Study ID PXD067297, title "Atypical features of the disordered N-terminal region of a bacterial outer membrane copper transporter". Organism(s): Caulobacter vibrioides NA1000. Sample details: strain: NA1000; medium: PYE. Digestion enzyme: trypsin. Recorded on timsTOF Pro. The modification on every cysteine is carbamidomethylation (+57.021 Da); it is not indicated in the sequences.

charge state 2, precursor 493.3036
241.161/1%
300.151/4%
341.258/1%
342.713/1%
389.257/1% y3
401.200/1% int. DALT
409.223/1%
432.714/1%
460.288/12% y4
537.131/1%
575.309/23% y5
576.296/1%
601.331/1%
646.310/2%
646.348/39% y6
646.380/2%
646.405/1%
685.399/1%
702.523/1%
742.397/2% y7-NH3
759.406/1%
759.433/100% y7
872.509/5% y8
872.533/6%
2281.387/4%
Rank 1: LILADALTR - near certain
Mods: none
Chemical formula: C44H80N12O13
Mass error: -4.2 ppm
Matched intensity: 85%
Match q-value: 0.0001
From protein: Leucyl aminopeptidase (CCNA_03032, A0A0H3CDR6)
Protein's organism: Caulobacter vibrioides